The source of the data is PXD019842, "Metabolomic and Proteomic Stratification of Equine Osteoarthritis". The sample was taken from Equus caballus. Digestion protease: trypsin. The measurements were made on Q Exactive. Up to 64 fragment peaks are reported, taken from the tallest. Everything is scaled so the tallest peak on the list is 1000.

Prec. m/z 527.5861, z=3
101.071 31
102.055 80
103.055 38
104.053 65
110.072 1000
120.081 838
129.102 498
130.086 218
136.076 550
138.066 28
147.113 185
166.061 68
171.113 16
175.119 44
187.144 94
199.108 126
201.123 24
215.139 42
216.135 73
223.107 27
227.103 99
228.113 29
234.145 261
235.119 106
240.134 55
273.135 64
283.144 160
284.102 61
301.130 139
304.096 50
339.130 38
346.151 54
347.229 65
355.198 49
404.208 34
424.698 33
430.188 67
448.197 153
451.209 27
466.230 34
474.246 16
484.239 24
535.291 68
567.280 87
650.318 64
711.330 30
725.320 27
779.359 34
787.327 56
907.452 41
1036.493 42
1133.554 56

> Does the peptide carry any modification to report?
No.

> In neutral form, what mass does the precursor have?
1579.736 Da = 3 × (m/z − 1.00728).

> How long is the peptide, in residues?
Number of residues: 13.

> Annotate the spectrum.
102.06 = imm. E, 104.05 = imm. M, 110.07 = imm. H, 120.08 = imm. F, 129.10 = y(1)-H2O+, 130.09 = y(1)-NH3+, 136.08 = imm. Y, 147.11 = y(1)+, 199.11 = internal-PE-CO, 201.12 = internal-LS, 216.14 = y(2)-H2O+, 227.10 = internal-PE, 234.15 = y(2)+, 235.12 = internal-HP, 273.14 = internal-YH-CO, 283.14 = a(2)+, 301.13 = internal-YH, 304.10 = internal-DGM, 347.23 = y(3)+, 355.20 = internal-PEK, 430.19 = b(3)-H2O+, 448.20 = b(3)+, 484.24 = internal-PEKE, 535.29 = y(5)+, 567.28 = y(10)++, 650.32 = y(6)+, 779.36 = y(7)+, 907.45 = y(8)+, 1036.49 = y(9)+, 1133.55 = y(10)+

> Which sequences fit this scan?
- FYHPEKEDGMLSK, 0.99

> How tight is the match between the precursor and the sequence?
The error is +1.5 ppm, given a calculated m/z of 527.5853.

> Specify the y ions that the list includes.
y1, y2, y3, y5, y6, y7, y8, y9 and y10.

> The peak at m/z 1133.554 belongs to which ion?
m/z 1133.554 corresponds to y(10)+, i.e. the last 10 residues (PEKEDGMLSK), charge 1+.

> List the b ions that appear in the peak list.
b3.